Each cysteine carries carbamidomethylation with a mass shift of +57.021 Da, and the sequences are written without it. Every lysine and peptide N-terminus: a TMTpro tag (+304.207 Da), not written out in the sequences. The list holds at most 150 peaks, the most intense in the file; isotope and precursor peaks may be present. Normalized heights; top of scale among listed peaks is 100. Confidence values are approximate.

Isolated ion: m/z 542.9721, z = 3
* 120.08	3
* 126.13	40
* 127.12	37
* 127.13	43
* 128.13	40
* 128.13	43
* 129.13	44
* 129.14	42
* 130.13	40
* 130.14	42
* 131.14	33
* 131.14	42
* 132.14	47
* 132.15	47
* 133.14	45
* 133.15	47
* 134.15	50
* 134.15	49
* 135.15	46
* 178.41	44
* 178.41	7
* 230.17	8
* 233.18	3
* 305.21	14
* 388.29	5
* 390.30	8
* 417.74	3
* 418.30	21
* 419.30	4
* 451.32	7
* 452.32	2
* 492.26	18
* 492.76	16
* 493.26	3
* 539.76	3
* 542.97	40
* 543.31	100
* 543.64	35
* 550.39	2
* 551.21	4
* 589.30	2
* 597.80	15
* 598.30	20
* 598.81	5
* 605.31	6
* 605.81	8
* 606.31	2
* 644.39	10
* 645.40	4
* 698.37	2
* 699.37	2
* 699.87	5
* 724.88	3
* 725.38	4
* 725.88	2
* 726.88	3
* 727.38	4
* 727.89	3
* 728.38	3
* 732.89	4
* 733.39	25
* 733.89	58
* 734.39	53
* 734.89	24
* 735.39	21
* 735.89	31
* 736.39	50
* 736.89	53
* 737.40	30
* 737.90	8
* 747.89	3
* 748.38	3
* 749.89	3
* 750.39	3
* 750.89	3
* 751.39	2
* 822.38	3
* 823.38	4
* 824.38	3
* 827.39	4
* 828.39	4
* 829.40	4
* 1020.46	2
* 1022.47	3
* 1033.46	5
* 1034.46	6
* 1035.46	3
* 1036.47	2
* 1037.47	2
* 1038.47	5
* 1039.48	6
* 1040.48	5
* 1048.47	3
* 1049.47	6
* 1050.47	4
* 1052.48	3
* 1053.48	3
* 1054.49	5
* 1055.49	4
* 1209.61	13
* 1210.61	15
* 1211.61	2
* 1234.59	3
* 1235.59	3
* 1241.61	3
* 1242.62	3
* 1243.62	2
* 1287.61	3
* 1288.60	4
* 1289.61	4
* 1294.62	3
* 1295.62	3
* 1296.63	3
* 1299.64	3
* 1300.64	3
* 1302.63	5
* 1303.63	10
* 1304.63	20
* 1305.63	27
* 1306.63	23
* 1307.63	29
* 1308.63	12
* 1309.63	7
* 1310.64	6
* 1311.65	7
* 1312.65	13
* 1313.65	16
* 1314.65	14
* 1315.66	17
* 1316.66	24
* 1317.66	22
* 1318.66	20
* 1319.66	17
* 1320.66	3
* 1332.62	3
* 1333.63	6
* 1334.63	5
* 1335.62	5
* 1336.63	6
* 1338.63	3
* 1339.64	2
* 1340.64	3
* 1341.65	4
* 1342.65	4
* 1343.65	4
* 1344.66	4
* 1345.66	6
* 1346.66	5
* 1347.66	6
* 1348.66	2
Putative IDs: not identified
Precursor neutral mass: 1625.894 Da

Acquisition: The sample was taken from Homo sapiens. Protease for the digest: trypsin. Instrument: Orbitrap Fusion Lumos; fragmentation: HCD.